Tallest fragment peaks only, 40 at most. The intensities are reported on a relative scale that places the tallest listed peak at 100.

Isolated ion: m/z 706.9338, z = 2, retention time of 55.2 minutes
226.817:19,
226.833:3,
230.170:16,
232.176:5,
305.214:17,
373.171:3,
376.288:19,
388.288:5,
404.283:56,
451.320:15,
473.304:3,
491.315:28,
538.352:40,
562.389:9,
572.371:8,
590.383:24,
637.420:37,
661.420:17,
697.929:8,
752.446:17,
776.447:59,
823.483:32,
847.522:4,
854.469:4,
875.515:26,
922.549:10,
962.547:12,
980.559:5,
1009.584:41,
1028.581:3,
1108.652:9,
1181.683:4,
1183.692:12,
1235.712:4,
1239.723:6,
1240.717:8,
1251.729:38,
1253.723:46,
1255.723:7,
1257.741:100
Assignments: {"305.214": "tag ion", "373.171": "SVAD internal", "376.288": "a(1)+", "404.283": "b(1)+", "451.320": "y(1)+", "473.304": "b(2)-H2O+", "491.315": "b(2)+", "538.352": "y(2)+", "562.389": "a(3)+", "572.371": "b(3)-H2O+", "590.383": "b(3)+", "637.420": "y(3)+", "661.420": "b(4)+", "697.929": "precursor-H2O++", "752.446": "y(4)+", "776.447": "b(5)+", "823.483": "y(5)+", "847.522": "a(6)+", "875.515": "b(6)+", "922.549": "y(6)+", "962.547": "b(7)+", "1009.584": "y(7)+"}
First choice: [TMTpro]-VSVADVSK[TMTpro] 99%
Precursor mass error: -0.1 ppm; Explained intensity: 62%; Residues the ladder does not order: none

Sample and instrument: Digestion enzyme: trypsin. Tandem mass spectra were obtained on Orbitrap Fusion Lumos.